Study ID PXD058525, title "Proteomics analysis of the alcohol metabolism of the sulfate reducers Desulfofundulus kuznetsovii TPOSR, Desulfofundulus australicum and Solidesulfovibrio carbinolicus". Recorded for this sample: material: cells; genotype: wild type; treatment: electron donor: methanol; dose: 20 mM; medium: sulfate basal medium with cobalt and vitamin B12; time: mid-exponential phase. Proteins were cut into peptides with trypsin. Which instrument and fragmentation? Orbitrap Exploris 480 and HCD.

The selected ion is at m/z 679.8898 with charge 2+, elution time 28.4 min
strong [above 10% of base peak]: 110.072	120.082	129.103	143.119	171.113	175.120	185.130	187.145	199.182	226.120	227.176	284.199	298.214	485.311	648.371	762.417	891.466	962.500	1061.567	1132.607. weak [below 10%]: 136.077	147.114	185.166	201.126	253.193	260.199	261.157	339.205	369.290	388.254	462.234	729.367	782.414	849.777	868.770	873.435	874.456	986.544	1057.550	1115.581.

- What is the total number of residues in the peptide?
  12 residues in total.

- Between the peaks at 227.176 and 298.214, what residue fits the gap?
  The interval measures 71.038 and matches alanine (A), residue mass 71.037.

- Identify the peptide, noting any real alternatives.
  1) LLAVAENYPQLK (99%)

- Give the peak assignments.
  {"147.114": "y1 +K", "260.199": "y2 +L", "388.254": "y3 +Q", "485.311": "y4 +P", "648.371": "y5 +Y", "762.417": "y6 +N", "891.466": "y7 +E", "962.500": "y8 +A", "1061.567": "y9 +V", "1132.607": "y10 +A", "227.176": "b2 +LL", "298.214": "b3 +A", "129.103": "y1-H2O", "1115.581": "y10-NH3", "199.182": "a2", "143.119": "internal-AV-CO", "171.113": "internal-AV", "185.130": "internal-LA", "226.120": "internal-PQ", "284.199": "internal-LAV", "339.205": "internal-PQL", "136.077": "imm(Y)"}

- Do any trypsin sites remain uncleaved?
  No site was missed.

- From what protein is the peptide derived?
  LemA family protein (C3Y92_07790, A0A4P6HJT9, Solidesulfovibrio carbinolicus), residues 111 to 122.